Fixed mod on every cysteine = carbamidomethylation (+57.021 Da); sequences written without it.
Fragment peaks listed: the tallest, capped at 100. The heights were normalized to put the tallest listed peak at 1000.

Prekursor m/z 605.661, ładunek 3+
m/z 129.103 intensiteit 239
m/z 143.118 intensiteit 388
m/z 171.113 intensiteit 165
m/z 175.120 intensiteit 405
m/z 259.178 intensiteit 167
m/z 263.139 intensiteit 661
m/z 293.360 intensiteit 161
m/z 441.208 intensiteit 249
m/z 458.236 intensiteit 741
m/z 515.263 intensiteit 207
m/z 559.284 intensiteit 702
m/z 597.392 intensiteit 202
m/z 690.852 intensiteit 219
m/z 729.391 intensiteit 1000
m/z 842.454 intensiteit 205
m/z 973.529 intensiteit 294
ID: KIELLM(ox)NDLGITPADR, probability 90%
Modified residues: oxidation on M6
Chemical formula: C78H135N21O26S
Monoisotopic mass: 1813.9608 Da
Intensity explained: 64%
Organism: Streptococcus pneumoniae
Neutral mass: 1813.961 Da
Residues the ladder does not order: K1-L5, M6-L9, G10-I11, P13-D15
Peak assignments:
143.118,int LG-CO
171.113,int LG
175.120,y1
441.208,y4-NH3
458.236,y4
559.284,y5
597.392,b5
729.391,y7

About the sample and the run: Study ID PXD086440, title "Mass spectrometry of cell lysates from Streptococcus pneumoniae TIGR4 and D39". The study covers Streptococcus pneumoniae TIGR4 and Streptococcus pneumoniae D39. Sample conditions: strain: TIGR4; genotype: wild type; material: cell lysate; extract: size-exclusion fractions 4-5, >10 kDa, SDS-PAGE band. The sample was digested using trypsin. Which instrument? Q Exactive HF.